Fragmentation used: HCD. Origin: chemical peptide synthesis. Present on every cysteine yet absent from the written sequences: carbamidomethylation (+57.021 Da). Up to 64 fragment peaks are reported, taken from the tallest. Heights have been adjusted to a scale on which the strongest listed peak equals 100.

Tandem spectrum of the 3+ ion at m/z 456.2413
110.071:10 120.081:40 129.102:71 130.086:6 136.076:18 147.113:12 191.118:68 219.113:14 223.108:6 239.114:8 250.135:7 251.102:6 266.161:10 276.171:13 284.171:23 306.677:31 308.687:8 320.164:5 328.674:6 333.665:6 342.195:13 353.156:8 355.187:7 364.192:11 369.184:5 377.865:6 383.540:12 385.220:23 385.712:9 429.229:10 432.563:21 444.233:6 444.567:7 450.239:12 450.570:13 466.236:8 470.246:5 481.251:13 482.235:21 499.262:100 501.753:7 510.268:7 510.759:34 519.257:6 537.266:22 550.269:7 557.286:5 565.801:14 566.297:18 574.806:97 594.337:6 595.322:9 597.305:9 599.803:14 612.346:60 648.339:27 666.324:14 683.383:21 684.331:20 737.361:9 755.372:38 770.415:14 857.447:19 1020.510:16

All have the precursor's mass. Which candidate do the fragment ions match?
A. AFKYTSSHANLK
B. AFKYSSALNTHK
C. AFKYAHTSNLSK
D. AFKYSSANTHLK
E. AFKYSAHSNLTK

Candidate B.

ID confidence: very strong
Peak identities:
147.113	y1
284.171	y2
385.220	y3
499.262	y4
250.135	y4++
612.346	y5
306.677	y5++
683.383	y6
342.195	y6++
770.415	y7
385.712	y7++
857.447	y8
429.229	y8++
1020.510	y9
510.759	y9++
574.806	y10++
383.540	y10+++
648.339	y11++
432.563	y11+++
219.113	b2
510.268	b4
597.305	b5
684.331	b6
755.372	b7
129.102	y1-H2O
130.086	y1-NH3
266.161	y2-H2O
481.251	y4-H2O
482.235	y4-NH3
594.337	y5-H2O
595.322	y5-NH3
501.753	y9-H2O++
565.801	y10-H2O++
566.297	y10-NH3++
666.324	b6-H2O
333.665	b6-H2O++
737.361	b7-H2O
369.184	b7-H2O++
191.118	a2
450.239	p-H2O+++
450.570	p-NH3+++
223.108	int. YS-CO
239.114	int. TH
251.102	int. YS
276.171	int. FK
353.156	int. NTH
110.071	imm H
120.081	imm F
136.076	imm Y